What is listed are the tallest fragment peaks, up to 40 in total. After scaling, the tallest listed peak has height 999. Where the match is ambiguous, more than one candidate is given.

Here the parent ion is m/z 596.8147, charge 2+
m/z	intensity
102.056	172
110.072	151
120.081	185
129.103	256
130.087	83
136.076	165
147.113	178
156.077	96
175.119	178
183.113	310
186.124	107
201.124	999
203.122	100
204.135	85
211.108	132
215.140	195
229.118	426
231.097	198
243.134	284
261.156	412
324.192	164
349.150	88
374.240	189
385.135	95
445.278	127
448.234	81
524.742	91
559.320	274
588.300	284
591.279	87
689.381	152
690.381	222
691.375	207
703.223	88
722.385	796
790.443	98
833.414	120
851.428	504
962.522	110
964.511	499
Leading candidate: EVLEYNAIGGK, probability 99%
PTMs: none
Chemical formula: C53H85N13O18
Calculated mass: 1191.6136 Da
Share of listed intensity explained: 73%
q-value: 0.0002
Neutral mass: 1191.615 Da
Stretches of unproven order: E1-V2
Marked peaks: 102.056 [a1+], 129.103 [y1-H2O+], 130.087 [y1-NH3+], 136.076 [imm Y], 147.113 [y1+], 186.124 [y2-H2O+], 201.124 [a2+], 204.135 [y2+], 211.108 [b2-H2O+], 215.140 [int(LE-CO)], 229.118 [b2+], 243.134 [int(LE)], 261.156 [y3+], 324.192 [b3-H2O+], 349.150 [int(YNA)], 374.240 [y4+], 445.278 [y5+], 559.320 [y6+], 588.300 [p-NH3++], 722.385 [y7+], 833.414 [y8-H2O+], 851.428 [y8+], 964.511 [y9+]

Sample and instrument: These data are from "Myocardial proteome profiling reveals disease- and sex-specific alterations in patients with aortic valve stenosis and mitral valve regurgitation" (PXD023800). Organism: Homo sapiens. Left ventricular myocardial biopsies from patients with aortic valve stenosis, mitral valve regurgitation and healthy donor hearts were profiled by label-free proteomics to find disease- and sex-specific protein changes. Individual samples were measured on an Orbitrap Fusion, and a pooled reference peptide mix from all groups was measured on a Q Exactive HF-X. Digestion: trypsin. Peptide fragmentation: HCD.